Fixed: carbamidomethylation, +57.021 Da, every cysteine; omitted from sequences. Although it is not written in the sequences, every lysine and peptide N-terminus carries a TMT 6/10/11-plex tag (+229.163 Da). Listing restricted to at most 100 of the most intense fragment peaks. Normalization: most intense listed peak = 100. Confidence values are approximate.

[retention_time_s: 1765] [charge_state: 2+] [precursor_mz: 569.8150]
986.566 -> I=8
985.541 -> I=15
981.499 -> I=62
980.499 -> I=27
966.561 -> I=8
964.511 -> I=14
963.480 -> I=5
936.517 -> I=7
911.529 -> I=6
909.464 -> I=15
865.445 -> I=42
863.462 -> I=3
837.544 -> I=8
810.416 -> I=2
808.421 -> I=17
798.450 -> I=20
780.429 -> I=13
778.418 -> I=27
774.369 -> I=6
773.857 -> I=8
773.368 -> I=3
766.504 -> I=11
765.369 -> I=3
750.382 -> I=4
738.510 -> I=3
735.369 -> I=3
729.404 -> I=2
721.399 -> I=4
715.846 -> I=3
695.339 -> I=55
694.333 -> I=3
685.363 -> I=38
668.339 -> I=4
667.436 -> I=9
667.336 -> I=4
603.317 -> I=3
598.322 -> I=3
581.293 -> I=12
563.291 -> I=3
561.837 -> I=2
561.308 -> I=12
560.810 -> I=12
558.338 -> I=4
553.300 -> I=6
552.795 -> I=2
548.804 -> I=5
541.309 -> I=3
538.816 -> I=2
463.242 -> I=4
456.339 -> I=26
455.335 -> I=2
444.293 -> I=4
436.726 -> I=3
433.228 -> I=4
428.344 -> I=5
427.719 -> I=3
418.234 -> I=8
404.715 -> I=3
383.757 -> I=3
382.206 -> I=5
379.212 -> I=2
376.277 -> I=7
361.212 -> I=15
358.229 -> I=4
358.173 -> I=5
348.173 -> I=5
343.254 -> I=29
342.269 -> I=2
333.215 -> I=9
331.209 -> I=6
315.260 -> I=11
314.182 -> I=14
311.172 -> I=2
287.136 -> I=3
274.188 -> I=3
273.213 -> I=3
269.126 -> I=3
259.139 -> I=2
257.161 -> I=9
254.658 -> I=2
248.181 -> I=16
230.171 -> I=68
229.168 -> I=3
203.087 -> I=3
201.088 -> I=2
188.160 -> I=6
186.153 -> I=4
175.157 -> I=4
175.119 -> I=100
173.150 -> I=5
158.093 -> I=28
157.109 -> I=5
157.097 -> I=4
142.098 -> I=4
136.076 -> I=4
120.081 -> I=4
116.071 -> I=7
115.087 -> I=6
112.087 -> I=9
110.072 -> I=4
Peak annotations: 112.09 [Imm-R-NH3]; 136.08 [Imm-Y]; 157.11 [y1-H2O]; 158.09 [y1-NH3]; 175.12 [y1]; 230.17 [intact tag]; 257.16 [y2-NH3]; 274.19 [y2]; 314.18 [y3-NH3]; 331.21 [y3]; 333.22 [a1]; 361.21 [b1]; 418.23 [b2]; 444.29 [y4]; 541.31 [y5-NH3]; 553.30 [a3]; 558.34 [y5]; 560.81 [p-H2O++]; 561.31 [p-NH3++]; 563.29 [b3-H2O]; 581.29 [b3]; 695.34 [b4]; 721.40 [y6]; 778.42 [y7]; 780.43 [a5]; 808.42 [b5]; 865.45 [b6]; 936.52 [a7]; 964.51 [b7]
Possible sequences:
#1 MGYNIGVR: very high
PTMs: only the fixed ones
Molecular formula: C47[13C]4H84N13[15N]O13S
Calculated mass: 1137.6168 Da
Measured neutral mass: 1137.615 Da
Order not fixed by the main ion series: none

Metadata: Taxon: Mus musculus. Sample details: material: brain; tmt mix: wobbler and wild type; fraction: 12. The proteins underwent trypsin digestion. Instrument used: Q Exactive.